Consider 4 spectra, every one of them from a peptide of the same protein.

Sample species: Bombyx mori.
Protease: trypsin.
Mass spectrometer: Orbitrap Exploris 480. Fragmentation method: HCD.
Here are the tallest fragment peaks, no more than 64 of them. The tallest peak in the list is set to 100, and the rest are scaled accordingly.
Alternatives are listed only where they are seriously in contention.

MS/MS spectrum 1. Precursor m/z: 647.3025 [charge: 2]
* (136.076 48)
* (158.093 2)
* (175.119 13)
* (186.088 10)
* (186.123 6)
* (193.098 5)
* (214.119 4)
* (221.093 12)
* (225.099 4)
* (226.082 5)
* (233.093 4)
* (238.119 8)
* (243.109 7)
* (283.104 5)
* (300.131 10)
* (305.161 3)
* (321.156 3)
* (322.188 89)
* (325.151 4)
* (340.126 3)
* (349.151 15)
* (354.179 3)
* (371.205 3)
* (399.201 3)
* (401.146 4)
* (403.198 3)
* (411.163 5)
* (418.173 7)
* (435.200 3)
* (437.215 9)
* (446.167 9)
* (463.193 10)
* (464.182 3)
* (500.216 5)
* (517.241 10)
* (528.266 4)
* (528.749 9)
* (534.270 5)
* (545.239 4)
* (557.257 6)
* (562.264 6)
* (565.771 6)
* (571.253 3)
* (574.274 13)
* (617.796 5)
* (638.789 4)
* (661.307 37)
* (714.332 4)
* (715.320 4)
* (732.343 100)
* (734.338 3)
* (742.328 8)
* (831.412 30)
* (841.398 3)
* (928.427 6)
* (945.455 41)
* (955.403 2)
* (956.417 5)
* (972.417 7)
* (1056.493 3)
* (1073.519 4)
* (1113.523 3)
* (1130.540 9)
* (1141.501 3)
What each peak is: {"y1 +R": 175.119, "y2 +F": 322.188, "y3 +D": 437.215, "y4 +H": 574.274, "y5 +S": 661.307, "y6 +A": 732.343, "y7 +V": 831.412, "y8 +N": 945.455, "y9 +Q": 1073.519, "y10 +G": 1130.540, "y10(2+)": 565.771, "b2 +YG": 221.093, "b3 +Q": 349.151, "b4 +N": 463.193, "b5 +V": 562.264, "b9": 972.417, "y1-NH3": 158.093, "y2-NH3": 305.161, "y6-H2O": 714.332, "y6-NH3": 715.320, "y8-NH3": 928.427, "y9-NH3": 1056.493, "y9-NH3(2+)": 528.749, "b4-NH3": 446.167, "b5-NH3": 545.239, "a2": 193.098, "a3": 321.156, "a4": 435.200, "a5": 534.270, "p-NH3(2+)": 638.789, "internal GQ": 186.088, "internal NV-CO": 186.123, "internal NV": 214.119, "internal SH": 225.099, "internal QN": 243.109, "internal GQN": 300.131, "internal SHD": 340.126, "internal GQNV": 399.201, "internal ASHD": 411.163, "imm(Y)": 136.076}
Possible identities:
#1 YGQNVASHDFR | 99%

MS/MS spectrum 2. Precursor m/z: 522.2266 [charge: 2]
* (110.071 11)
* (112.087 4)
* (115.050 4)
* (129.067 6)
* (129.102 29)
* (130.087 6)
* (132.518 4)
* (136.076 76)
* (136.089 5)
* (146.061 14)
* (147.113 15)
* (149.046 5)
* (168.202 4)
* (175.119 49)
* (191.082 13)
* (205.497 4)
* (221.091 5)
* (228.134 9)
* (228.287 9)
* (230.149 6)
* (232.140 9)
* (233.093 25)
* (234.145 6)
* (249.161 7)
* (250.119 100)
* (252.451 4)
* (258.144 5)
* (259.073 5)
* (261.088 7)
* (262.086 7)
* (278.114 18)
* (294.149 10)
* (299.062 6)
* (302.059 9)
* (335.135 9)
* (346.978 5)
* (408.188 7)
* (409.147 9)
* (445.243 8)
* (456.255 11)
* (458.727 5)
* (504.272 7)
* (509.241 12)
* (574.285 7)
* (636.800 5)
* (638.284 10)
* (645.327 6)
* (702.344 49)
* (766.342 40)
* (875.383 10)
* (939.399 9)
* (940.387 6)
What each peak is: {"y1 +K": 147.113, "y2 +M(ox)": 294.149, "y3 +N": 408.188, "y4 +T": 509.241, "y5 +E": 638.284, "y7 +GA": 766.342, "b2 +NY": 278.114, "b3 +G": 335.135, "y1-H2O": 129.102, "y1-NH3": 130.087, "y2-CH4SO": 230.149, "y4-CH4SO": 445.243, "y5-CH4SO": 574.285, "y7-CH4SO": 702.344, "b2-NH3": 261.088, "a2": 250.119, "internal GA": 129.067, "internal YG": 221.091, "internal NM(ox)": 262.086, "imm(Y)": 136.076}
Possible identities:
#1 NYGAETNM(ox)K | 99%

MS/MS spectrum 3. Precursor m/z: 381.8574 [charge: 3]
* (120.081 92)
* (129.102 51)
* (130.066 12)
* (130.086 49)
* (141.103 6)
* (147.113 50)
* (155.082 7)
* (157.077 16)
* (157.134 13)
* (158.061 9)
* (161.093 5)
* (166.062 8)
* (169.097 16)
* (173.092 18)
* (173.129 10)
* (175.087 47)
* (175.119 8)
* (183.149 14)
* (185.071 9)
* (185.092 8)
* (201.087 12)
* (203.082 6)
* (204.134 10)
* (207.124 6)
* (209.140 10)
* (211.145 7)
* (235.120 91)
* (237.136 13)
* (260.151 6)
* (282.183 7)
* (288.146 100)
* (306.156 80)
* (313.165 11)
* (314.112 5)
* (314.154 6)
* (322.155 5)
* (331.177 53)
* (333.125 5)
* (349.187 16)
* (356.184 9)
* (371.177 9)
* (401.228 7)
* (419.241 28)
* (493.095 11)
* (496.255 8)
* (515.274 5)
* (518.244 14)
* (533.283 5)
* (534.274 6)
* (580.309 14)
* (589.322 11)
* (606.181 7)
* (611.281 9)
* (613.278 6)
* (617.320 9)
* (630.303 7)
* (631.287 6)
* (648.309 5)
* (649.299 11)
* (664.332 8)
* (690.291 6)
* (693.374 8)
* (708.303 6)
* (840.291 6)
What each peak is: {"y1 +K": 147.113, "y2 +W(ox)": 349.187, "y3 +F": 496.255, "y4 +D": 611.281, "b2 +HP": 235.120, "b3 +A": 306.156, "b4 +L": 419.241, "b5 +N": 533.283, "b6 +D": 648.309, "y1-H2O": 129.102, "y1-NH3": 130.086, "y2-H2O": 331.177, "y5-NH3": 708.303, "b3-H2O": 288.146, "b4-H2O": 401.228, "b5-H2O": 515.274, "b6-H2O": 630.303, "b6-NH3": 631.287, "a2": 207.124, "internal PA-CO": 141.103, "internal PA": 169.097, "internal PAL": 282.183, "imm(F)": 120.081}
Possible identities:
#1 HPALNDFW(ox)K | 90%

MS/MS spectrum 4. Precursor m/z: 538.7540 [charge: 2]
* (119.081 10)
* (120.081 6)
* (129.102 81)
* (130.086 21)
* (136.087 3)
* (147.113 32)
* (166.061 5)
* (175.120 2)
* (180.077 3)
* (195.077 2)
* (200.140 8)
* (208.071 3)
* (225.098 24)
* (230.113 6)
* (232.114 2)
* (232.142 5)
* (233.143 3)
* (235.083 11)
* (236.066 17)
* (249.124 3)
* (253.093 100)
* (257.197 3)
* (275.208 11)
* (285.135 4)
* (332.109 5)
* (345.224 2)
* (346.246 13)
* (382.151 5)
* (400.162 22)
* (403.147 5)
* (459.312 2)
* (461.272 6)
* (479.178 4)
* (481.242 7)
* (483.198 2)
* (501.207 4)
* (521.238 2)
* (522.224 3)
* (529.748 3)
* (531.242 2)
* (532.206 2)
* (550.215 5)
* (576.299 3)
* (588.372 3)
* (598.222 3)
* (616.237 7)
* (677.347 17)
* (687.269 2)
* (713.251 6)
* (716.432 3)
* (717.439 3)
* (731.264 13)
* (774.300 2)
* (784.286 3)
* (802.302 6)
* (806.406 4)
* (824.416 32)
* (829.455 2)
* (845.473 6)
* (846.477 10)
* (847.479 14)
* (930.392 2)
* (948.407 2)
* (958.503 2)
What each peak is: {"y1 +K": 147.113, "y2 +K": 275.208, "y3 +A": 346.246, "y4 +D": 461.272, "y5 +D": 576.299, "y6 +T": 677.347, "y7 +F": 824.416, "y8(2+) +H": 481.242, "b2 +DH": 253.093, "b3 +F": 400.162, "b4 +T": 501.207, "b5 +D": 616.237, "b6 +D": 731.264, "b7 +A": 802.302, "b8 +K": 930.392, "y1-H2O": 129.102, "y1-NH3": 130.086, "y2-H2O": 257.197, "y7-H2O": 806.406, "b2-H2O": 235.083, "b3-H2O": 382.151, "b4-H2O": 483.198, "b5-H2O": 598.222, "b6-H2O": 713.251, "b7-H2O": 784.286, "a2": 225.098, "p-H2O(2+)": 529.748, "internal AK": 200.140, "internal FT": 249.124, "internal HF": 285.135, "internal TDD": 332.109, "internal TDDA": 403.147, "internal FTDD": 479.178, "imm(F)": 120.081}
Possible identities:
#1 DHFTDDAKK | 99%

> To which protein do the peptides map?
Egg-specific protein (693022, Q17219).

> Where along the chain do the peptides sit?
DHFTDDAKK (162-170), HPALNDFWK (287-295), YGQNVASHDFR (454-464), NYGAETNMK (467-475).

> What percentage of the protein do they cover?
38 of 559 residues covered (7%).